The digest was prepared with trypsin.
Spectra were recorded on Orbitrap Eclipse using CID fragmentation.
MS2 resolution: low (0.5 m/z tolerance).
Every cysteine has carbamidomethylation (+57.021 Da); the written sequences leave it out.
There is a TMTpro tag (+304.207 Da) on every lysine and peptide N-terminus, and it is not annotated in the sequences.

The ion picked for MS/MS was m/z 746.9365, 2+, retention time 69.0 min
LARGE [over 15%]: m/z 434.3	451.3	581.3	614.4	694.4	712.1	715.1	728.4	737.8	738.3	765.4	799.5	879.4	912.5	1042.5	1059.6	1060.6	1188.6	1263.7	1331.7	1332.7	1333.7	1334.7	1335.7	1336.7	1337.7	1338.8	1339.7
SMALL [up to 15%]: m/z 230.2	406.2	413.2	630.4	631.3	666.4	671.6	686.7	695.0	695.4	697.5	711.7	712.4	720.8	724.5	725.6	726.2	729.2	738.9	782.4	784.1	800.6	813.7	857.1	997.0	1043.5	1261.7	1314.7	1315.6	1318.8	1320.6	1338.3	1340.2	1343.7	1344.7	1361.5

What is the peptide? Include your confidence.
EFIANYK
Estimated confidence: 0.99
Competing matches: none close

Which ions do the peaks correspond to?
a1 at 406.2 | b1 at 434.3 | y1 at 451.3 | b2 at 581.3 | y2 at 614.4 | a3 at 666.4 | b3 at 694.4 | y3 at 728.4 | prec-H2O²⁺ at 738.3 | b4 at 765.4 | y4-NH3 at 782.4 | y4 at 799.5 | y4 M+1 at 800.6 | b5 at 879.4 | y5 at 912.5 | b6 at 1042.5 | b6 M+1 at 1043.5 | y6 at 1059.6 | y6 M+1 at 1060.6

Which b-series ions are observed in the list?
b1, b2, b3, b4, b5 and b6.

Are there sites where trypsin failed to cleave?
It has none.

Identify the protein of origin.
Branched-chain amino acid ABC transporter, amino acid-binding protein (KY5_1964, A0A291Q5U5), residues 310 to 316.